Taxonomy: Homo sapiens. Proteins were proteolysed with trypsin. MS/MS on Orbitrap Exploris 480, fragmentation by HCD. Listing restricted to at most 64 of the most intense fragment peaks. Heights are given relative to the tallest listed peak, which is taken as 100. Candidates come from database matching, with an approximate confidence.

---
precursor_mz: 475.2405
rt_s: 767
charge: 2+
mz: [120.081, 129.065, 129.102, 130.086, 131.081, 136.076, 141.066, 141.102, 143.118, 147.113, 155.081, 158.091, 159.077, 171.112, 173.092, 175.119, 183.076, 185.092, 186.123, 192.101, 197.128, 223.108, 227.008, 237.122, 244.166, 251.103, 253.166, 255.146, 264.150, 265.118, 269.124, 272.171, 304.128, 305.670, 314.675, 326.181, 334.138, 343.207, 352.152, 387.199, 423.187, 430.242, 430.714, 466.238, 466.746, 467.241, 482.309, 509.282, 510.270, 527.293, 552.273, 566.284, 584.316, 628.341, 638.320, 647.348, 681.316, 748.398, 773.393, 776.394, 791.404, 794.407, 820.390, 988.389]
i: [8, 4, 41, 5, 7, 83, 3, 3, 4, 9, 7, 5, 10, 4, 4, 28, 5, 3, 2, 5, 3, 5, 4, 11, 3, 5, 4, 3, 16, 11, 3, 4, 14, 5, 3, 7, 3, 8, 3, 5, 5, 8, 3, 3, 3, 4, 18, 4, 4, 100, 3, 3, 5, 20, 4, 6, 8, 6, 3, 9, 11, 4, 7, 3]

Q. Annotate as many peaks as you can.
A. [(175.12, "y1"), (343.21, "y3"), (430.24, "y4"), (527.29, "y5"), (264.15, "y5^2+"), (628.34, "y6"), (314.68, "y6^2+"), (791.40, "y7"), (159.08, "b2"), (423.19, "b4"), (158.09, "y1-17"), (326.18, "y3-17"), (509.28, "y5-18"), (510.27, "y5-17"), (255.15, "y5-18^2+"), (305.67, "y6-18^2+"), (773.39, "y7-18"), (387.20, "y7-18^2+"), (430.71, "y8-18^2+"), (141.07, "b2-18"), (304.13, "b3-18"), (131.08, "a2"), (466.24, "precursor-18^2+"), (185.09, "int(PS)"), (223.11, "int(SY-28)"), (237.12, "int(YT-28)"), (251.10, "int(SY)"), (265.12, "int(YT)"), (334.14, "int(SYT-18)"), (352.15, "int(SYT)"), (136.08, "Imm-Y")]

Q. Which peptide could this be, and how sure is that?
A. ASYTPSPAR (almost certain, 98%)

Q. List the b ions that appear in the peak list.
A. b2 and b4.